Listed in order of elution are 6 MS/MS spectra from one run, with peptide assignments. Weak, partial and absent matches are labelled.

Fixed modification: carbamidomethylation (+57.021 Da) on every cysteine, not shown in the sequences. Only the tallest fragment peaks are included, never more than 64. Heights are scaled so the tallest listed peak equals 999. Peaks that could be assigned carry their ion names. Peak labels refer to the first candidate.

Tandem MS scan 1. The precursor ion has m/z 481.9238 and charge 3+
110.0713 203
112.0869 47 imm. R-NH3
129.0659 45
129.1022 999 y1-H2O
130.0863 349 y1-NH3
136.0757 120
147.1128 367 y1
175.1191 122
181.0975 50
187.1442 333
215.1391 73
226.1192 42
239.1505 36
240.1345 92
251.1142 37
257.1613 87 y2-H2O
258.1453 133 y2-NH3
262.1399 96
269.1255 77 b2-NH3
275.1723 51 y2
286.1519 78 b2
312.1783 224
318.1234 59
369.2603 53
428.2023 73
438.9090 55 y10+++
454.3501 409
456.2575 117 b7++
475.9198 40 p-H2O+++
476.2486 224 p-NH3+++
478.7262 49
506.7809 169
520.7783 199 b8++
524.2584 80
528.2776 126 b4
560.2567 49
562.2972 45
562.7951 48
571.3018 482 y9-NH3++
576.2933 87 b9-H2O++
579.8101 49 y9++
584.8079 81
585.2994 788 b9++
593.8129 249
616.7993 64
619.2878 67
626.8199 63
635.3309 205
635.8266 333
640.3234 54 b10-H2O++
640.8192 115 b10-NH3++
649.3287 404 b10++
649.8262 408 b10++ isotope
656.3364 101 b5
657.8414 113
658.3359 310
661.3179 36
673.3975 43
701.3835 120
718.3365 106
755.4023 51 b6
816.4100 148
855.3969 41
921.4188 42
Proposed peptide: ERLEQVREEQK
Confidence in the match: firm, 99%
PTMs: none; Error: +1.3 ppm; Share of listed intensity explained: 55%; Bonds covered: 9 of 10
Likely co-fragmented peptide: TIIYTHGHPDHR [z=3] - y1 175.1191, b2 215.1391, y2 312.1783, y4 524.2584, y5 661.3179, y6 718.3365, y7 855.3969

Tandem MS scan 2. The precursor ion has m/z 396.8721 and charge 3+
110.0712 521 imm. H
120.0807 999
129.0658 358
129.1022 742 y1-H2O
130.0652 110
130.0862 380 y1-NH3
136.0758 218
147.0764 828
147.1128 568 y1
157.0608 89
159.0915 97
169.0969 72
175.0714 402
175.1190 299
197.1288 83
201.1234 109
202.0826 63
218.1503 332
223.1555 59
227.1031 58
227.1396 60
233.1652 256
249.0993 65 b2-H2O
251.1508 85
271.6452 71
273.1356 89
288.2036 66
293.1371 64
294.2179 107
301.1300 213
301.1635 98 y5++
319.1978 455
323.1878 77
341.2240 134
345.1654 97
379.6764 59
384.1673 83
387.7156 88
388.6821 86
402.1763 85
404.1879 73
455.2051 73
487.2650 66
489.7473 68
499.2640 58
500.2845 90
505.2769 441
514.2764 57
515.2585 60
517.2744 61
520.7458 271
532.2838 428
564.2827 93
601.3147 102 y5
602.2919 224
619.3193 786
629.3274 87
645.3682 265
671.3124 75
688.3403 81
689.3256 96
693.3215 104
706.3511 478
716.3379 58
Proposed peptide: EHALHPEVEK
Confidence in the match: tentative, 60%
Other possibilities: other - tentative, 40%

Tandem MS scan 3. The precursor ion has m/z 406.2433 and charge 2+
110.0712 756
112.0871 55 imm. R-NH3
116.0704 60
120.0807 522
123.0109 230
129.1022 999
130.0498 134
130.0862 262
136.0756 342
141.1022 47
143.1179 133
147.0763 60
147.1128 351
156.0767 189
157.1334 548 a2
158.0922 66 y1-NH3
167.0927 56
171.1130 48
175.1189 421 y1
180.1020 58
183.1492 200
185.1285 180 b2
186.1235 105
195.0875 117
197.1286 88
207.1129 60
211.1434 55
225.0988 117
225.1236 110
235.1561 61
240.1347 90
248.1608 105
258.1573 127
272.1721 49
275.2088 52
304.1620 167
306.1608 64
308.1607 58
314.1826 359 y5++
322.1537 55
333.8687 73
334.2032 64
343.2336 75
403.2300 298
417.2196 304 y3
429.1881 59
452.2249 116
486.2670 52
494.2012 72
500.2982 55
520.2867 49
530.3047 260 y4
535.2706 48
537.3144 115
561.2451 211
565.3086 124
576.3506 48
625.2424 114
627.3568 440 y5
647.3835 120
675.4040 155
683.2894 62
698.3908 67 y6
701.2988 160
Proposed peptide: IAPIQNR
Confidence in the match: good, 95%
PTMs: none; Error: +1.1 ppm; Share of listed intensity explained: 25%; Bonds covered: 5 of 6

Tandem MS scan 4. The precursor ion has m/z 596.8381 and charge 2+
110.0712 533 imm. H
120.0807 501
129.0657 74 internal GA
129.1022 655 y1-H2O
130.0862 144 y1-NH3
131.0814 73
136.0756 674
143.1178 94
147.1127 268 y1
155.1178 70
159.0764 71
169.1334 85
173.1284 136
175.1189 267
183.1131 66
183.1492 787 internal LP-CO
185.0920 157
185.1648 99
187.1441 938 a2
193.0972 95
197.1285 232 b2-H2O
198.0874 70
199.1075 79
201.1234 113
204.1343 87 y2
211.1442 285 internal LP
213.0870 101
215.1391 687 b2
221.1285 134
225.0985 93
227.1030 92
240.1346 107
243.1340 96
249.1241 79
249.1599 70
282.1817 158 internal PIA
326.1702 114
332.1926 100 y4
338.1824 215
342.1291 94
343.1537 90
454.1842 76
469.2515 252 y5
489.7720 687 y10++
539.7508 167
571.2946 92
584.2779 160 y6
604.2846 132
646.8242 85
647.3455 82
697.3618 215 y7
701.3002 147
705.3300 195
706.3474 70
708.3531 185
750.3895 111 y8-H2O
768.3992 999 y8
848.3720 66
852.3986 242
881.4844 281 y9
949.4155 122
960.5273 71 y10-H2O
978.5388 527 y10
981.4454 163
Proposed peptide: TLPIALDHGAGK
Confidence in the match: firm, 99%
PTMs: none; Error: +0.4 ppm; Share of listed intensity explained: 59%; Bonds covered: 9 of 11

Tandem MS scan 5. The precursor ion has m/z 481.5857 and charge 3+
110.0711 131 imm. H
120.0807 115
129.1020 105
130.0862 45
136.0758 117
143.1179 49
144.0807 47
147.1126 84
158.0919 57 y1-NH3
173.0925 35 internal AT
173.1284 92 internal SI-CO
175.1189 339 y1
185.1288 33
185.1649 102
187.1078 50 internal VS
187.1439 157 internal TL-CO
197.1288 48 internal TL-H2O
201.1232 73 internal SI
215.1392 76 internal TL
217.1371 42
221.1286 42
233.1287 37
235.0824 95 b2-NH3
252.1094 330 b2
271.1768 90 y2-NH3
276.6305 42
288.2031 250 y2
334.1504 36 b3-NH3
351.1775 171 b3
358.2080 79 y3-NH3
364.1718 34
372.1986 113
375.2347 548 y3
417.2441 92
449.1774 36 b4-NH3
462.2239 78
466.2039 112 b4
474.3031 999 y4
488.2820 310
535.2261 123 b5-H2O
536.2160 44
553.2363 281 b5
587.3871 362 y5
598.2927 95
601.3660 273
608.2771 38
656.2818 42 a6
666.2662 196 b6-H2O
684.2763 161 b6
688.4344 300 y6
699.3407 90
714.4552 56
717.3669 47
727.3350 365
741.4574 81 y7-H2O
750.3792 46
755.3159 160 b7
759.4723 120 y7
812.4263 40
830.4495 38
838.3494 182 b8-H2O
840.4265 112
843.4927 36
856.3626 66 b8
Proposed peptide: NHVDSMATLVSIR
Confidence in the match: firm, 99%
PTMs: none; Error: +0.4 ppm; Share of listed intensity explained: 68%; Bonds covered: 11 of 12
Likely co-fragmented peptide: SRQPEEILAEIR [z=3] - b3 372.1986, y3 417.2441, y4 488.2820, b5 598.2927, y5 601.3660, y6 714.4552, b6 727.3350, b7 840.4265, y7 843.4927

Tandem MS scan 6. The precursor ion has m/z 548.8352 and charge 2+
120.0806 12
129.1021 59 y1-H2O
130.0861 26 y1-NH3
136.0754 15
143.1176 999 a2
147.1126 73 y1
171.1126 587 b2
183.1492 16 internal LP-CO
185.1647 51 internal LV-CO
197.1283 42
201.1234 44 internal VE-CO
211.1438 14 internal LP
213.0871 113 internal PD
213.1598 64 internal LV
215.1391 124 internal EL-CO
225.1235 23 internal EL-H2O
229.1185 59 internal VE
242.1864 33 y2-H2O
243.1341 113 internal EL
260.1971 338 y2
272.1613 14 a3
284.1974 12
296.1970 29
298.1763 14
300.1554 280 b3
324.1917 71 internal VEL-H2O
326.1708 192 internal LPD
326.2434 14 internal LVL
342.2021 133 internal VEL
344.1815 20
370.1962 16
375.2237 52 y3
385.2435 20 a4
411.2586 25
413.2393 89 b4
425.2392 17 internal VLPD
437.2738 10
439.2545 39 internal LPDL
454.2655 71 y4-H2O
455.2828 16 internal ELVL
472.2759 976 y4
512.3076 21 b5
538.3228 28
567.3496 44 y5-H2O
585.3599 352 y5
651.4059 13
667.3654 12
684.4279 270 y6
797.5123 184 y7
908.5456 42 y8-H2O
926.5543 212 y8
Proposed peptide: AVELVLPDLK
Confidence in the match: firm, 99%
PTMs: none; Error: +1.7 ppm; Share of listed intensity explained: 96%; Bonds covered: 8 of 9

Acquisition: Digested with trypsin. Precursors were fragmented using HCD; instrument: Orbitrap Exploris 480.